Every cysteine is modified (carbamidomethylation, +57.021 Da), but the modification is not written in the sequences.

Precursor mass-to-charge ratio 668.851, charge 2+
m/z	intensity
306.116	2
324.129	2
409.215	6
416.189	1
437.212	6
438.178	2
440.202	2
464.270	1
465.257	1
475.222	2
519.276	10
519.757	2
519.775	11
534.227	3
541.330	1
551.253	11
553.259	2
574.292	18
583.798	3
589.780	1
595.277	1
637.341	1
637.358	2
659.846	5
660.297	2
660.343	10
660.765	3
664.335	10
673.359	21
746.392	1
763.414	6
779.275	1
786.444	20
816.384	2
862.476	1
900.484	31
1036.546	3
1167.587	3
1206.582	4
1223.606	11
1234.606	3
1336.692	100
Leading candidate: LGEHNIVVNEGR
Confidence: 99%
Mods: none; Molecular formula: C56H93N19O19; Theoretical neutral mass: 1335.6895 Da; Explained intensity: 89%; Backbone bonds with an ion: 8 of 11; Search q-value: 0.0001; Residues the ladder does not order: N9-R12
Peak assignments:
1336.692 precursor
900.484 y8
673.359 y6
786.444 y7
574.292 y5
519.775 y9²⁺ 13C
1223.606 y11
551.253 b5
660.343 precursor-NH3²⁺
519.276 y9²⁺
664.335 b6
763.414 b7
409.215 a4
437.212 b4
659.846 precursor-H2O²⁺
1206.582 y11-NH3
534.227 b5-NH3
583.798 y10²⁺
324.129 int(GEH)
475.222 y4
306.116 int(GEH-H2O)
862.476 b8

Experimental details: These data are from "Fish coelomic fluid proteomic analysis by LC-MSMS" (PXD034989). The peptides come from proteins digested with trypsin. The instrument was timsTOF Pro.